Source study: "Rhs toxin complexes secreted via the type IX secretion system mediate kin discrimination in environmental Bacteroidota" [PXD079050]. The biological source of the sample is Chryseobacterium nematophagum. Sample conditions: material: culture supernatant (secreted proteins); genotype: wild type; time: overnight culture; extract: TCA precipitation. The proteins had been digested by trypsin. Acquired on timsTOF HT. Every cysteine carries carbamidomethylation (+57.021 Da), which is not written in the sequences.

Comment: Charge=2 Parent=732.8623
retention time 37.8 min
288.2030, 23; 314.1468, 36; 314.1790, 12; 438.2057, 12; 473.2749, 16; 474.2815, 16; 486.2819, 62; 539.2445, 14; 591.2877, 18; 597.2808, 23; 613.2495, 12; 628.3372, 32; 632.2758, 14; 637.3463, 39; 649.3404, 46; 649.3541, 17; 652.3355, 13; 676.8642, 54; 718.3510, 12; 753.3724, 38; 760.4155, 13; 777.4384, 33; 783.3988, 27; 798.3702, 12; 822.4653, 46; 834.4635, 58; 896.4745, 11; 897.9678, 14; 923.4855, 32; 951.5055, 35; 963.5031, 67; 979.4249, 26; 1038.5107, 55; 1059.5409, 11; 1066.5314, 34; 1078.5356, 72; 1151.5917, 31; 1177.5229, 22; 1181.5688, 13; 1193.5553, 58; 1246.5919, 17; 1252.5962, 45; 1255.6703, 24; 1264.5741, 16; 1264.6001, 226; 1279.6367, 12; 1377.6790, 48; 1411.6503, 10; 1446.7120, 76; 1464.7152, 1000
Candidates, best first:
  NAGAIDGITINDYK, probability 90%
Modified residues: none; Elemental formula: C63H101N17O23; Calculated monoisotopic mass: 1463.7256 Da; Bonds covered: 7 of 13; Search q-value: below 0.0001; Neutral mass: 1463.710 Da; Residues whose order the peaks leave open: N1-A2, G3-A4, G7-I8, N11-K14
Peak assignments:
1038.5107	y9
753.3724	y6
314.1468	b4
923.4855	y8
1151.5917	y10
539.2445	y4
652.3355	y5
1279.6367	y12